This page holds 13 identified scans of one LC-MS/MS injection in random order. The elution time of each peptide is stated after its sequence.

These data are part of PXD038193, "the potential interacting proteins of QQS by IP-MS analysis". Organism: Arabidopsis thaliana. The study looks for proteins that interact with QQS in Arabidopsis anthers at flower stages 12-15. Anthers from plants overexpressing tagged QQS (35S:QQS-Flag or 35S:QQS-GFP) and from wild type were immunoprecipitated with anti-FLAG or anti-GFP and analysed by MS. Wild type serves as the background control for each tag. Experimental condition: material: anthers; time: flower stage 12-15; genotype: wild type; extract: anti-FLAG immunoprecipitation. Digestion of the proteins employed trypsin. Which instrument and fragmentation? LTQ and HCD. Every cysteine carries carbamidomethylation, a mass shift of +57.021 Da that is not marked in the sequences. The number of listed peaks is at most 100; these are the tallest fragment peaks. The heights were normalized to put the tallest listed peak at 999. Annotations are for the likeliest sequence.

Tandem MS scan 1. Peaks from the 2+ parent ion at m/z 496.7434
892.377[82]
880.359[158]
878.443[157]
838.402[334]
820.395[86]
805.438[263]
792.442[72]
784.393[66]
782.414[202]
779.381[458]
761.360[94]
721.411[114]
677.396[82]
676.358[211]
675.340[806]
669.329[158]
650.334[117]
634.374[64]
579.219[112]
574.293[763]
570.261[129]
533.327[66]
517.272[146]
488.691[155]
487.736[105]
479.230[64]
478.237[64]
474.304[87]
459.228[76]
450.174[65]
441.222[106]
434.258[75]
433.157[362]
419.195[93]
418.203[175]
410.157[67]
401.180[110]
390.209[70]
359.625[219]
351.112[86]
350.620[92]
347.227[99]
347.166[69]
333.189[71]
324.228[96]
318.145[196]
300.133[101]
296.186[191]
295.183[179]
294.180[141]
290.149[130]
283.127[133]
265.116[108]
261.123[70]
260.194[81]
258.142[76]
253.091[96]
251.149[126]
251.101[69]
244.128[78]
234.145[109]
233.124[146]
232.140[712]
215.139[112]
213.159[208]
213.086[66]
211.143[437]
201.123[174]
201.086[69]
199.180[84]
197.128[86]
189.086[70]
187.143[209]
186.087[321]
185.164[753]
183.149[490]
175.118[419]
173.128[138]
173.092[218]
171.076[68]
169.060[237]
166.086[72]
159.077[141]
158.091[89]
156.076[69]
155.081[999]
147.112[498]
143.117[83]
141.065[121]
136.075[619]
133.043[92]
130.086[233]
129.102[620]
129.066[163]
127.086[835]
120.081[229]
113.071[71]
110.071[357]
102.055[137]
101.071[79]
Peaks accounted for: 175.118 y(1) +R, 232.140 y(2) +G, 347.166 y(3) +D, 418.203 y(4) +A, 517.272 y(5) +V, 574.293 y(6) +G, 675.340 y(7) +T, 838.402 y(8) +Y, 155.081 b(2) +GP, 318.145 b(3) +Y, 419.195 b(4) +T, 158.091 y(1)-NH3, 820.395 y(8)-H2O, 459.228 y(9)-H2O++, 300.133 b(3)-H2O, 401.180 b(4)-H2O, 127.086 a(2), 290.149 a(3), 487.736 precursor-H2O++, 136.075 imm Y
Putative peptide: GPYTGVADGR [confident, 99%]
RT (min): 10.8

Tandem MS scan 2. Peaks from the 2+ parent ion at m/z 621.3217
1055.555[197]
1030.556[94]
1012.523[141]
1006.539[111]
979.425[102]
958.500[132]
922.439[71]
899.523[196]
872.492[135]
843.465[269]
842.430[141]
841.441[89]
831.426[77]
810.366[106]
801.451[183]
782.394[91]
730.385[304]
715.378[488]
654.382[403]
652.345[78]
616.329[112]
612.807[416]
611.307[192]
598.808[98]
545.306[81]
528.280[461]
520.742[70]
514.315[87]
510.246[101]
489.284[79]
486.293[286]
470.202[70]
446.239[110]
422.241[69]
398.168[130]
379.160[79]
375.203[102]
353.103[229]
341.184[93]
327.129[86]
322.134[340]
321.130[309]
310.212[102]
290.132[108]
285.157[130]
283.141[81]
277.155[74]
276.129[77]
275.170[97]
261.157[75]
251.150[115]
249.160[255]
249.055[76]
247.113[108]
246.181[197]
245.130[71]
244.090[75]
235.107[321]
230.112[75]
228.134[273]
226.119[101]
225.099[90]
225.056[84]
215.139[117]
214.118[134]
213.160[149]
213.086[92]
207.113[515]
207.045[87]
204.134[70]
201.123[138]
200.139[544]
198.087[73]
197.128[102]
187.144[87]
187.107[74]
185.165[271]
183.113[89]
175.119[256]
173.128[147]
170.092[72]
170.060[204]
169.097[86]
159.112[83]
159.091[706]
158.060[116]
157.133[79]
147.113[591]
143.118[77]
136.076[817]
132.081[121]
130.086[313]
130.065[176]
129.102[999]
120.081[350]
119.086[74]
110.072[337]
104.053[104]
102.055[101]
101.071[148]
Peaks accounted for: 147.113 y(1) +K, 246.181 y(2) +V, 489.284 y(4) +GW, 715.378 y(6) +PE, 843.465 y(7) +K, 422.241 y(7)++, 958.500 y(8) +D, 1055.555 y(9) +P, 528.280 y(9)++, 129.102 y(1)-H2O, 130.086 y(1)-NH3, 979.425 b(8)-NH3, 612.807 precursor-NH3++, 341.184 int(PDK), 470.202 int(PEGW), 102.055 imm E, 159.091 imm W
Putative peptide: WPDKPEGWVK [confident, 99%]
Further peaks fit a co-eluting peptide: SFYLGQVGNGAK (2+, m/z 620.82): 235.107 b(2), 275.170 y(3), 398.168 b(3), 446.239 y(5), 545.306 y(6), 730.385 y(8), 1006.539 y(10)
RT (min): 28.3

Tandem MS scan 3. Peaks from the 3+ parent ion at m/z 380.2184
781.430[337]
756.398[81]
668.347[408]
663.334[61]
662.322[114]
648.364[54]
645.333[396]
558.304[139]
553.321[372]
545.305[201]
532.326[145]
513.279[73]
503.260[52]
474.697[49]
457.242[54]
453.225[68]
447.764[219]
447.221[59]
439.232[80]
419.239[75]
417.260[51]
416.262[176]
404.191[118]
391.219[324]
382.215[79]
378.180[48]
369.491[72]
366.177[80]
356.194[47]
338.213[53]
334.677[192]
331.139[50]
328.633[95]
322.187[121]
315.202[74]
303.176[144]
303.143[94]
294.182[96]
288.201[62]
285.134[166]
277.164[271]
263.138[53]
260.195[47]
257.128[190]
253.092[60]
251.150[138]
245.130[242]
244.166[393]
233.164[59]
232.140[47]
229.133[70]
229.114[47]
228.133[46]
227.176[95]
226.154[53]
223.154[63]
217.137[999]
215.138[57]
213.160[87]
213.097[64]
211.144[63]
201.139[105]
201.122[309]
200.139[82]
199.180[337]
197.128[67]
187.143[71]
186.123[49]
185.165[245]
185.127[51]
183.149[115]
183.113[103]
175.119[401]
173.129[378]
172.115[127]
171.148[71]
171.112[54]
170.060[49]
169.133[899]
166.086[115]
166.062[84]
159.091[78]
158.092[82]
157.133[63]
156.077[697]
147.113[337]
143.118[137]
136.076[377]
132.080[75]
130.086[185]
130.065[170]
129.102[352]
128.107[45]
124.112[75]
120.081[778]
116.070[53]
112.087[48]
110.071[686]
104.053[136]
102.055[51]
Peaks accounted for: 175.119 y(1) +R, 303.176 y(2) +Q, 416.262 y(3) +I, 553.321 y(4) +H, 277.164 y(4)++, 668.347 y(5) +D, 334.677 y(5)++, 781.430 y(6) +L, 391.219 y(6)++, 447.764 y(7)++ +I, 513.279 y(8)++ +M, 245.130 b(2) +LM, 158.092 y(1)-NH3, 382.215 y(6)-H2O++, 217.137 a(2), 366.177 int(LDH), 104.053 imm M, 110.071 imm H, 112.087 imm R-NH3
Putative peptide: LMILDHIQR [confident, 99%]
RT (min): 32.6

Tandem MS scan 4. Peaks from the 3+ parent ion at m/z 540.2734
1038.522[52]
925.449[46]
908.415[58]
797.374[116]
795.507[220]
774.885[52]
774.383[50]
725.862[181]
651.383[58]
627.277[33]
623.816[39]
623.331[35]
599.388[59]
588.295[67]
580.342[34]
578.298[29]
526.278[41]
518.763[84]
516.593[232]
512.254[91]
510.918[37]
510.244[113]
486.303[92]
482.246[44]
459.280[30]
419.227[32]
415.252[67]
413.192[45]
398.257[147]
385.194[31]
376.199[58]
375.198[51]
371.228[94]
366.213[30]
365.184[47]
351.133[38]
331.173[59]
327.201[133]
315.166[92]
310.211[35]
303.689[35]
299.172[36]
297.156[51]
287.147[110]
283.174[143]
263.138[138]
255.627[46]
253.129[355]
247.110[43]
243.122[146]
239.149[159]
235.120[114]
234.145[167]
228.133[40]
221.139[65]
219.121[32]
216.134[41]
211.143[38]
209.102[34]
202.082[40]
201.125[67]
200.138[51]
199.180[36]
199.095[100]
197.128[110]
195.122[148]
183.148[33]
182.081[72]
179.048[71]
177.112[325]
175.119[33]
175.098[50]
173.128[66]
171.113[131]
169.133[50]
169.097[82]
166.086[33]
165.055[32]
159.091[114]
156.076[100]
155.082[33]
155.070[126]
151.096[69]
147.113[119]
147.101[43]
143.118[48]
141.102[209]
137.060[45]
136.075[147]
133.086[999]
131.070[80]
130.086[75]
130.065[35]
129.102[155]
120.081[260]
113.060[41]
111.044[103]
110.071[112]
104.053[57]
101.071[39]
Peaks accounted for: 147.113 y(1) +K, 234.145 y(2) +S, 365.184 y(3) +M, 512.254 y(4) +F, 627.277 y(5) +D, 797.374 y(7) +GL, 925.449 y(8) +Q, 1038.522 y(9) +L, 588.295 y(10)++ +H, 623.816 y(11)++ +A, 725.862 y(13)++ +GF, 774.383 y(14)++ +P, 516.593 y(14)+++, 169.097 b(2) +AP, 129.102 y(1)-H2O, 130.086 y(1)-NH3, 216.134 y(2)-H2O, 908.415 y(8)-NH3, 141.102 a(2), 299.172 int(LQG), 413.192 int(GFAH), 510.244 int(PGFAH), 623.331 int(PGFAHL), 101.071 imm Q, 104.053 imm M, 110.071 imm H, 120.081 imm F, 774.885 y(14)++ M+1
Putative peptide: APGFAHLQGLDFMSK [confident, 99%]
RT (min): 47.9

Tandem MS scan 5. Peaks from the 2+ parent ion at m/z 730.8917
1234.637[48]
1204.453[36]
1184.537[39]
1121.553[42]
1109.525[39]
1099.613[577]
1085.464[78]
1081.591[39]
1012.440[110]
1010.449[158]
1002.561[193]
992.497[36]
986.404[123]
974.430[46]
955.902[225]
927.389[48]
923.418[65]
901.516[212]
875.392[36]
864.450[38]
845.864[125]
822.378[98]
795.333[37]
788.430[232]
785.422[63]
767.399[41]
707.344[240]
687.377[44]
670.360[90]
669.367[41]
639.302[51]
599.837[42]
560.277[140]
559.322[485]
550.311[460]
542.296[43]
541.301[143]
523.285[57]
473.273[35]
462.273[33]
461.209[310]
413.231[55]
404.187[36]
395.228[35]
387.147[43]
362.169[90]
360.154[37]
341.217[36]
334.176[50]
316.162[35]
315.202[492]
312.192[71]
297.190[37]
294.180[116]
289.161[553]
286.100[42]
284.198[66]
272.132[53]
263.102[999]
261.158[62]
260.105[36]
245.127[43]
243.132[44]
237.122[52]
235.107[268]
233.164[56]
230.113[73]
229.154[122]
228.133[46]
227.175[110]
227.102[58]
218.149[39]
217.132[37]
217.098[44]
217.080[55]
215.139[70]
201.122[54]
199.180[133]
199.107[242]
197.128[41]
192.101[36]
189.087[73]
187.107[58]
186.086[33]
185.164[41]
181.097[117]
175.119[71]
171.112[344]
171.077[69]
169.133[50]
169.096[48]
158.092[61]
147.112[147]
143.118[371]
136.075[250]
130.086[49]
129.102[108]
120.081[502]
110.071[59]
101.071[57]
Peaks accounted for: 147.112 y(1) +K, 218.149 y(2) +A, 315.202 y(3) +P, 462.273 y(4) +F, 559.322 y(5) +P, 687.377 y(6) +Q, 788.430 y(7) +T, 901.516 y(8) +L, 1002.561 y(9) +T, 1099.613 y(10) +P, 550.311 y(10)++, 599.837 y(11)++ +V, 263.102 b(2) +FD, 362.169 b(3) +V, 560.277 b(5) +PT, 129.102 y(1)-H2O, 130.086 y(1)-NH3, 201.122 y(2)-NH3, 297.190 y(3)-H2O, 542.296 y(5)-NH3, 670.360 y(6)-NH3, 1081.591 y(10)-H2O, 541.301 y(10)-H2O++, 235.107 a(2), 334.176 a(3), 169.096 int(PA), 169.133 int(VP-CO), 171.112 int(PT-CO), 181.097 int(PT-H2O), 197.128 int(VP), 199.107 int(PT), 215.139 int(TL), 217.132 int(PF-CO), 230.113 int(TQ), 245.127 int(PF), 294.180 int(PTL-H2O), 312.192 int(PTL), 316.162 int(FPA), 101.071 imm Q, 120.081 imm F
Putative peptide: FDVPTLTQPFPAK [confident, 99%]
RT (min): 48.7

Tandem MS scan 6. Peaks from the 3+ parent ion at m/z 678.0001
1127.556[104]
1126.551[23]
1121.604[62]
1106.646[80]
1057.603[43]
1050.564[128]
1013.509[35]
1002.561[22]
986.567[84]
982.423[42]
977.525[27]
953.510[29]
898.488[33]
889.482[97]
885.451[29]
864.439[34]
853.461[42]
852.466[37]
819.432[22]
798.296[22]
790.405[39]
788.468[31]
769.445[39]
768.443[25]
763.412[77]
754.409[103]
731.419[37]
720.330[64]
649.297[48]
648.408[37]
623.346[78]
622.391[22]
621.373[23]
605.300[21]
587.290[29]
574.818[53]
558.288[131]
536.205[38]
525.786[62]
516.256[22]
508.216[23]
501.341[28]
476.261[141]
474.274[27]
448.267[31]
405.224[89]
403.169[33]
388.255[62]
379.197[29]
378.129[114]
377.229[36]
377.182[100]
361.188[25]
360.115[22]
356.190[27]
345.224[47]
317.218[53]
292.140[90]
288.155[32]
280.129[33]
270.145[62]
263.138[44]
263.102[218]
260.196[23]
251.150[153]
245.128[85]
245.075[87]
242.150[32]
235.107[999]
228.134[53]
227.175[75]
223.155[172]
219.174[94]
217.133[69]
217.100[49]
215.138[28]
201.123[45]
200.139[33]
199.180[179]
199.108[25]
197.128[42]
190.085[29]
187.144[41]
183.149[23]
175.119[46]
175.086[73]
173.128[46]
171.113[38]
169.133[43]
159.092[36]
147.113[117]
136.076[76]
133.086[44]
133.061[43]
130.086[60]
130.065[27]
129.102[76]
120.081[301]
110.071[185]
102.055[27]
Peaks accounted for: 147.113 y(1) +K, 260.196 y(2) +L, 317.218 y(3) +G, 388.255 y(4) +A, 501.341 y(5) +L, 648.408 y(6) +F, 852.466 y(8) +GM(+15.99), 953.510 y(9) +T, 1050.564 y(10) +P, 525.786 y(10)++, 1121.604 y(11) +A, 763.412 y(15)++, 885.451 y(17)++ +DE, 263.102 b(2) +DF, 378.129 b(3) +D, 982.423 b(9), 129.102 y(1)-H2O, 130.086 y(1)-NH3, 788.468 y(8)-CH4SO, 986.567 y(10)-CH4SO, 1057.603 y(11)-CH4SO, 754.409 y(15)-H2O++, 360.115 b(3)-H2O, 235.107 a(2), 171.113 int(GL), 199.108 int(PT), 223.155 int(HL-CO), 242.150 int(LAG), 245.075 int(DE), 251.150 int(HL), 270.145 int(APT), 292.140 int(PGH), 405.224 int(PGHL), 476.261 int(PGHLA), 102.055 imm E, 110.071 imm H, 120.081 imm F
Putative peptide: DFDEPGHLAPTGM(+15.99)FLAGLK [confident, 99%]
RT (min): 49.4

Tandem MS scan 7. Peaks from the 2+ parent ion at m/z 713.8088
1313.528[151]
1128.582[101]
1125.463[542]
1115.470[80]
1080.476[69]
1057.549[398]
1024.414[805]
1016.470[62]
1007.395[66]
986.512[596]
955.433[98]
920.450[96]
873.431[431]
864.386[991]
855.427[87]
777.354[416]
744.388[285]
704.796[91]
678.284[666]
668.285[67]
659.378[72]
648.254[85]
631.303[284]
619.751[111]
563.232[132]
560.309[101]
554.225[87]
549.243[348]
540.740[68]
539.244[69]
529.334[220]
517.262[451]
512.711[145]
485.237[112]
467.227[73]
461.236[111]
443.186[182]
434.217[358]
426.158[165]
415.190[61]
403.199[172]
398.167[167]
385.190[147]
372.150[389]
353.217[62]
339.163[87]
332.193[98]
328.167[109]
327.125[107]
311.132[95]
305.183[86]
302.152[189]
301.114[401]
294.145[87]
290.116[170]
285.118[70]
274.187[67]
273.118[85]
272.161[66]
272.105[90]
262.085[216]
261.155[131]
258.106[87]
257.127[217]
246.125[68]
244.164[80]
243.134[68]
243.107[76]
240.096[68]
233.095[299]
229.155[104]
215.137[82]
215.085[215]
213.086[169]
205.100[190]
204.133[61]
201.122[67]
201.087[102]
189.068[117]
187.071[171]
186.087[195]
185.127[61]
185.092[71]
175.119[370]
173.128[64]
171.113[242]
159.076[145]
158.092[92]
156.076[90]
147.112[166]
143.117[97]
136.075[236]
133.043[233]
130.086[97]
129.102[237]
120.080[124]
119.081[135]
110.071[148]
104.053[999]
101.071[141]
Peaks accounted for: 175.119 y(1) +R, 274.187 y(2) +V, 434.217 y(3) +C, 549.243 y(4) +D, 678.284 y(5) +E, 777.354 y(6) +V, 864.386 y(7) +S, 1024.414 y(8) +C, 512.711 y(8)++, 1125.463 y(9) +T, 1313.528 y(11) +GM, 171.113 b(2) +LG, 302.152 b(3) +M, 403.199 b(4) +T, 563.232 b(5) +C, 158.092 y(1)-NH3, 1007.395 y(8)-NH3, 554.225 y(9)-H2O++, 619.751 y(10)-H2O++, 385.190 b(4)-H2O, 143.117 a(2), 704.796 precursor-H2O++, 272.105 int(GMT-H2O), 290.116 int(GMT), 104.053 imm M, 133.043 imm C(cam)
Putative peptide: LGMTCSVEDCVR [confident, 99%]
RT (min): 23.9

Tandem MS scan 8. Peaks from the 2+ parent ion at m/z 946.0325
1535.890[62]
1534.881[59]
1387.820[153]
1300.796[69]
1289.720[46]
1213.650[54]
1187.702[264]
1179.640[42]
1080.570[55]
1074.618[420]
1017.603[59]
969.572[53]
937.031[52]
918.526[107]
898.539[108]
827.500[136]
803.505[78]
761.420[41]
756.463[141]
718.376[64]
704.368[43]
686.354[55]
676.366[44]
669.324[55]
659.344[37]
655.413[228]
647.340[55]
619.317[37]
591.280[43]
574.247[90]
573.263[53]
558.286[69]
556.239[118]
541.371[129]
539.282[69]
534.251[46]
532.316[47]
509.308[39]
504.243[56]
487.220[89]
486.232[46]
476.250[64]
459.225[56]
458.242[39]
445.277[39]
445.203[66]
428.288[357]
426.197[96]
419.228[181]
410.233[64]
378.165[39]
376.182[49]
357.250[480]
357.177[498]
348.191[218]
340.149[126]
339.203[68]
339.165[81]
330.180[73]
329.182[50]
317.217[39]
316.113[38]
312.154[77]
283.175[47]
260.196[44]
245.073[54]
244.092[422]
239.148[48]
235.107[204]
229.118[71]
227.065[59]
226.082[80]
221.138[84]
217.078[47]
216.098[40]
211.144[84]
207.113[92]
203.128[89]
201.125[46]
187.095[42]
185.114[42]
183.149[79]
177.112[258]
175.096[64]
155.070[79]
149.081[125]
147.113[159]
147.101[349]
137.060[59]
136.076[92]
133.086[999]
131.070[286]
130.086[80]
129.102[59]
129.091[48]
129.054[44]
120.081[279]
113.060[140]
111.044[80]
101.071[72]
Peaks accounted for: 147.113 y(1) +K, 260.196 y(2) +L, 357.250 y(3) +P, 428.288 y(4) +A, 541.371 y(5) +I, 803.505 y(7) +YV, 918.526 y(8) +D, 1017.603 y(9) +V, 509.308 y(9)++, 1074.618 y(10) +G, 1187.702 y(11) +L, 1300.796 y(12) +L, 1387.820 y(13) +S, 1534.881 y(14) +F, 244.092 b(2) +QD, 357.177 b(3) +L, 504.243 b(4) +F, 591.280 b(5) +S, 704.368 b(6) +L, 129.102 y(1)-H2O, 130.086 y(1)-NH3, 226.082 b(2)-H2O, 227.065 b(2)-NH3, 339.165 b(3)-H2O, 340.149 b(3)-NH3, 486.232 b(4)-H2O, 487.220 b(4)-NH3, 573.263 b(5)-H2O, 574.247 b(5)-NH3, 686.354 b(6)-H2O, 101.071 a(1), 216.098 a(2), 329.182 a(3), 476.250 a(4), 676.366 a(6), 937.031 precursor-H2O++, 183.149 int(PL-CO), 201.125 int(SL), 207.113 int(FS-CO), 211.144 int(PL), 229.118 int(DL), 235.107 int(FS), 330.180 int(LFS-H2O), 348.191 int(LFS), 378.165 int(VDY), 120.081 imm F, 136.076 imm Y, 1535.890 y(14) M+1
Putative peptide: QDLFSLLGVDYVIAPLK [confident, 99%]
RT (min): 56.0

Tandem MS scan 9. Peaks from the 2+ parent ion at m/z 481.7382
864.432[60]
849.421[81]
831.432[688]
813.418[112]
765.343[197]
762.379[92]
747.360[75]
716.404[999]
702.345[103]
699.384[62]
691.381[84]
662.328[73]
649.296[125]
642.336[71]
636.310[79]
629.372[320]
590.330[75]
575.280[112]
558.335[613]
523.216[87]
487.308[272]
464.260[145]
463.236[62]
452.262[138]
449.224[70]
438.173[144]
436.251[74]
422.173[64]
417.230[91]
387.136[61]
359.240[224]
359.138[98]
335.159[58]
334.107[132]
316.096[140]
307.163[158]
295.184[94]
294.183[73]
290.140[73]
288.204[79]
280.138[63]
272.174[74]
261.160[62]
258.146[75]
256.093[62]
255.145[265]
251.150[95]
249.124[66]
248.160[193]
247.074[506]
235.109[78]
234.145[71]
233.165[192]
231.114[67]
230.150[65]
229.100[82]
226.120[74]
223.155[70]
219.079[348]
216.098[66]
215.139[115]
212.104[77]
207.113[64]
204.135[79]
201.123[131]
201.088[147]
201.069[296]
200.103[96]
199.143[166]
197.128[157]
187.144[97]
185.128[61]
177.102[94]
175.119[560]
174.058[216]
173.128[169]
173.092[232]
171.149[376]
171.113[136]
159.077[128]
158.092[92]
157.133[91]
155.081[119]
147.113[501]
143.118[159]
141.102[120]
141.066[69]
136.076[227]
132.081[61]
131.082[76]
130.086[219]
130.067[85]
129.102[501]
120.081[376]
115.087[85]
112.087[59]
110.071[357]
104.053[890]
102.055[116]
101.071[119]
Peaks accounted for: 175.119 y(1) +R, 288.204 y(2) +L, 359.240 y(3) +A, 558.335 y(5) +AQ, 629.372 y(6) +A, 716.404 y(7) +S, 831.432 y(8) +D, 247.074 b(2) +MD, 334.107 b(3) +S, 158.092 y(1)-NH3, 699.384 y(7)-NH3, 813.418 y(8)-H2O, 316.096 b(3)-H2O, 387.136 b(4)-H2O, 219.079 a(2), 101.071 imm Q, 104.053 imm M, 112.087 imm R-NH3
Putative peptide: MDSAAQALR [confident, 99%]
Further peaks fit a co-eluting peptide: VVELTCDK (2+, m/z 482.24): 147.113 y(1), 199.143 b(2), 422.173 y(3), 523.216 y(4), 702.345 b(6), 765.343 y(6)
RT (min): 12.1

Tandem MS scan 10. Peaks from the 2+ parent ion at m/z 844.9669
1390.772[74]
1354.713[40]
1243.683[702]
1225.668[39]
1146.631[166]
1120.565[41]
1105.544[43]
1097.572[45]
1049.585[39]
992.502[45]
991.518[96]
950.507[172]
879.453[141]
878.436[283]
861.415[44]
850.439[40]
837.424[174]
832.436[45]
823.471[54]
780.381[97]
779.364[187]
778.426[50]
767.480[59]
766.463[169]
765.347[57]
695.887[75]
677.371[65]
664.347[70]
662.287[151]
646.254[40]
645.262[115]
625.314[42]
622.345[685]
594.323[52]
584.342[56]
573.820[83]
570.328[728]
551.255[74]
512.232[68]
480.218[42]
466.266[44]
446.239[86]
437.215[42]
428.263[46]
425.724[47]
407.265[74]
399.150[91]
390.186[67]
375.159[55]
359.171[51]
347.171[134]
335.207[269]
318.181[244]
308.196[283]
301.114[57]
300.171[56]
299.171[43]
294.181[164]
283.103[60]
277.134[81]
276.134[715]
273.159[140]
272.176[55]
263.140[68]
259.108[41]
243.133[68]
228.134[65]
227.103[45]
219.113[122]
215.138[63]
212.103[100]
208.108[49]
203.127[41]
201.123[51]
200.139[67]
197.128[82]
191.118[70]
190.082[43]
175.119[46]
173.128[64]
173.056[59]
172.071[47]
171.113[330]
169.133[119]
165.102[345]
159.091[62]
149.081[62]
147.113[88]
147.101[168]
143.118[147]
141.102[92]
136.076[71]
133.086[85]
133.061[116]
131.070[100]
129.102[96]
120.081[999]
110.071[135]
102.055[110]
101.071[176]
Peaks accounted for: 147.113 y(1) +K, 294.181 y(2) +F, 466.266 y(4) +TA, 594.323 y(5) +Q, 837.424 y(7) +GW, 950.507 y(8) +L, 1049.585 y(9) +V, 1146.631 y(10) +P, 573.820 y(10)++, 1243.683 y(11) +P, 622.345 y(11)++, 171.113 b(2) +VA, 318.181 b(3) +F, 446.239 b(4) +Q, 129.102 y(1)-H2O, 1225.668 y(11)-H2O, 1354.713 y(12)-NH3, 677.371 y(12)-H2O++, 300.171 b(3)-H2O, 143.118 a(2), 347.171 int(AFQ), 407.265 int(PPVL), 101.071 imm Q, 120.081 imm F, 159.091 imm W
Putative peptide: VAFQPPVLGWQTAFK [fairly confident, 90%]
RT (min): 52.6

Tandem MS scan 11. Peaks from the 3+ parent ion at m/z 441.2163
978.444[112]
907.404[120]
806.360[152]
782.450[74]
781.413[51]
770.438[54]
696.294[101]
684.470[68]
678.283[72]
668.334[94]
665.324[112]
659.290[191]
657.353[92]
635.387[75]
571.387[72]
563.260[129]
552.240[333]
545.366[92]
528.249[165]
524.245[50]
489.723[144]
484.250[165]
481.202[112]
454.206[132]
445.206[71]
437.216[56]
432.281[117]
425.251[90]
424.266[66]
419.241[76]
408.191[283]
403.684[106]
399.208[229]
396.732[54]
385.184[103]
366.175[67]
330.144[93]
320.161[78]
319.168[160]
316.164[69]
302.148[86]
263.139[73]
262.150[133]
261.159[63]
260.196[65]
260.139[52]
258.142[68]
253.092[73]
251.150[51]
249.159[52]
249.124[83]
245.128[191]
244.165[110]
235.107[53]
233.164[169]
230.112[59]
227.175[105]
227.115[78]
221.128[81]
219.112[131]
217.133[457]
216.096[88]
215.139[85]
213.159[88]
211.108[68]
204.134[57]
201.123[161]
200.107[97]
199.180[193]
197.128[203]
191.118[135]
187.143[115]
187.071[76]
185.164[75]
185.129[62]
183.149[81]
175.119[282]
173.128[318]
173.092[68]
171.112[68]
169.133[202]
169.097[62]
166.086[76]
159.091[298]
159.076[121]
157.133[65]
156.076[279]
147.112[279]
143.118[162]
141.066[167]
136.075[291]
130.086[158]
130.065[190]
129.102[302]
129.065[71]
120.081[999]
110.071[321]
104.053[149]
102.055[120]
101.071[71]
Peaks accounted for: 175.119 y(1) +R, 262.150 y(2) +S, 399.208 y(3) +H, 200.107 y(3)++, 528.249 y(4) +E, 659.290 y(5) +M, 330.144 y(5)++, 806.360 y(6) +F, 403.684 y(6)++, 907.404 y(7) +T, 454.206 y(7)++, 978.444 y(8) +A, 489.723 y(8)++, 563.260 y(9)++ +F, 408.191 y(10)+++ +P, 197.128 b(2) +VP, 245.128 y(2)-NH3, 445.206 y(7)-H2O++, 169.133 a(2), 302.148 int(FAT-H2O), 316.164 int(PFA), 320.161 int(FAT), 102.055 imm E, 104.053 imm M, 110.071 imm H, 120.081 imm F
Putative peptide: VPFATFMEHSR [confident, 99%]
RT (min): 36.5

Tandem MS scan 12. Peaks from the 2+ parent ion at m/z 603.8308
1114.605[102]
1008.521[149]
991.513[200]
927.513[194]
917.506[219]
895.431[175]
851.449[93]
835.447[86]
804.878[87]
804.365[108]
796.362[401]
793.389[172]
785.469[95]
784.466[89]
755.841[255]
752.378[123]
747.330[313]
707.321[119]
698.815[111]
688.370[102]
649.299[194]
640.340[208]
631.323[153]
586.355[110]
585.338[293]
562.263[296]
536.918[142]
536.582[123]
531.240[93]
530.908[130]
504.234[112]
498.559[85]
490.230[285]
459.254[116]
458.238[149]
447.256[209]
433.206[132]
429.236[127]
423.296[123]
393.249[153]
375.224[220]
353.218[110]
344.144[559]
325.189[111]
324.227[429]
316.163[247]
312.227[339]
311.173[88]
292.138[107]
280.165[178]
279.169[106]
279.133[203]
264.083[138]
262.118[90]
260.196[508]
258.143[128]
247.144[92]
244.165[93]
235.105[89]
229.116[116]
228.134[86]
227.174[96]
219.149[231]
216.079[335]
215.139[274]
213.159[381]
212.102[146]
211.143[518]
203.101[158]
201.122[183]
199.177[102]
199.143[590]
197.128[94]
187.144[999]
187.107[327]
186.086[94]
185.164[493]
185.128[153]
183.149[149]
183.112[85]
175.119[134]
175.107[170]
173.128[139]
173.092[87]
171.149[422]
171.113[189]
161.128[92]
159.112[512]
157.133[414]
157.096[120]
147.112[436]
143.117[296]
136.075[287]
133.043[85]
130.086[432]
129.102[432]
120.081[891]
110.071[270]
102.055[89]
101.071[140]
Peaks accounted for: 147.112 y(1) +K, 562.263 y(5), 649.299 y(6) +S, 796.362 y(7) +F, 895.431 y(8) +V, 1008.521 y(9) +L, 199.143 b(2) +VV, 312.227 b(3) +L, 129.102 y(1)-H2O, 130.086 y(1)-NH3, 171.149 a(2), 447.256 int(LVFS), 120.081 imm F, 133.043 imm C(cam)
Putative peptide: VVLVFSPACSK [confident, 99%]
RT (min): 35.3

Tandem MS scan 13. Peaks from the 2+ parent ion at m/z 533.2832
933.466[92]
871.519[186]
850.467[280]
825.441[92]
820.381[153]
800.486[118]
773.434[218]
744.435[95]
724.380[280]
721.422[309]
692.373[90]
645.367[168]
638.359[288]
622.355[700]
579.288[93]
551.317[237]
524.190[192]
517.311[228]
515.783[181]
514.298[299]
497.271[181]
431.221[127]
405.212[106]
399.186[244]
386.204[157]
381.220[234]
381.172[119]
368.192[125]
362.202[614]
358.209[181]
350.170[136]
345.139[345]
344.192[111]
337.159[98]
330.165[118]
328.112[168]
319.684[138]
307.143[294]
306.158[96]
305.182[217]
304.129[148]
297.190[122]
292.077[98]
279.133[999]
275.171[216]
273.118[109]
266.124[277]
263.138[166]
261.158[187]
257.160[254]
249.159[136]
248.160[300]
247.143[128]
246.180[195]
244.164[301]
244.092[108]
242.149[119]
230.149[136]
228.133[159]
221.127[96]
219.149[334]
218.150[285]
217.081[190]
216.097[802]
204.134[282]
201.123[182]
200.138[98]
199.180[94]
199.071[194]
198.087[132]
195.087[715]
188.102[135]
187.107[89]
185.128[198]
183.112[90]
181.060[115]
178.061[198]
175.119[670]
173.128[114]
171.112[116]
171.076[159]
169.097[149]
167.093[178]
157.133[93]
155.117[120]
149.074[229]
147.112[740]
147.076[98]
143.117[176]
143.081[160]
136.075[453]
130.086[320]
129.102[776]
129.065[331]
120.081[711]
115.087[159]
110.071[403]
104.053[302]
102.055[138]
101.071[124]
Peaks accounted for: 147.112 y(1) +K, 218.150 y(2) +A, 551.317 y(5) +GLY, 622.355 y(6) +A, 721.422 y(7) +V, 850.467 y(8) +E, 216.097 b(2) +TN, 345.139 b(3) +E, 129.102 y(1)-H2O, 130.086 y(1)-NH3, 200.138 y(2)-H2O, 201.123 y(2)-NH3, 198.087 b(2)-H2O, 199.071 b(2)-NH3, 328.112 b(3)-NH3, 188.102 a(2), 228.133 int(VAG), 242.149 int(AGL), 405.212 int(AGLY), 102.055 imm E, 136.075 imm Y
Putative peptide: TNEVAGLYAK [confident, 99%]
RT (min): 18.2